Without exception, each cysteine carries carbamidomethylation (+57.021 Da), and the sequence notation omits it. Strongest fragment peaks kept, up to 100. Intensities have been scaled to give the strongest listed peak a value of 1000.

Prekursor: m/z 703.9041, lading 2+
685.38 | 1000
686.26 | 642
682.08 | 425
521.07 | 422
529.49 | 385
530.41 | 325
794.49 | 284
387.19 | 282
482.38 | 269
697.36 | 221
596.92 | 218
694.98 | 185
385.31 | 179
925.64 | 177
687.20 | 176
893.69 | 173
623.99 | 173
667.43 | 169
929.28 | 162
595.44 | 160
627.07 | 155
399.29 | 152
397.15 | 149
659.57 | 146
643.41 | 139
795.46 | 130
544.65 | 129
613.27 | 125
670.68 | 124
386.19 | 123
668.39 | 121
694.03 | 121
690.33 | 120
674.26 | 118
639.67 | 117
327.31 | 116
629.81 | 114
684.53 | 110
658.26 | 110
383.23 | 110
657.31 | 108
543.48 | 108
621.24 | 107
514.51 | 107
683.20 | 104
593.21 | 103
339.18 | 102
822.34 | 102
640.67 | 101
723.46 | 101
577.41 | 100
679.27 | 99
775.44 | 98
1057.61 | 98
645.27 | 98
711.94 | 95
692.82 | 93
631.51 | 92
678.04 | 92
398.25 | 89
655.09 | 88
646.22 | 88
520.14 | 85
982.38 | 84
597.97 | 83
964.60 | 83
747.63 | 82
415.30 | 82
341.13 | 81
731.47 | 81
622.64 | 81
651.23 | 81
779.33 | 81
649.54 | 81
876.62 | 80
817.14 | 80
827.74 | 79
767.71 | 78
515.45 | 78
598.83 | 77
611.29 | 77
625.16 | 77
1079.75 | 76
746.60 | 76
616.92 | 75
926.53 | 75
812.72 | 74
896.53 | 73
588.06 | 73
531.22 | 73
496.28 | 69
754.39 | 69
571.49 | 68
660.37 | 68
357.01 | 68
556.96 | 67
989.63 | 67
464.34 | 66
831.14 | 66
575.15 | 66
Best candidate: TLLDAVAQLPTHK - 0.99
Chemical formula: C63H107N17O19
Monoisotopic mass: 1405.7929 Da
Precursor error: +0.5 ppm
Matched intensity: 17%
Cleavages seen: 8 of 12
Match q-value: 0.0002
Fragment assignments: y3 at 385.31; a4 at 415.30; y4-H2O at 464.34; y4 at 482.38; b5-H2O at 496.28; b5 at 514.51; y5-H2O at 577.41; y5 at 595.44; b7 at 684.53; precursor-H2O++ at 694.98; y6 at 723.46; y7 at 794.49; y8-NH3 at 876.62; y8 at 893.69; b9 at 925.64; b9 isotope at 926.53; y9 at 964.60; y10 at 1079.75

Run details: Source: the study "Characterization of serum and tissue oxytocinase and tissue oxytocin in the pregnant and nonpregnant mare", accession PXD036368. The sample was taken from Equus caballus. Digested with trypsin. Spectrometer: Orbitrap Fusion. Low-resolution MS/MS; allow 0.5 m/z on fragment masses.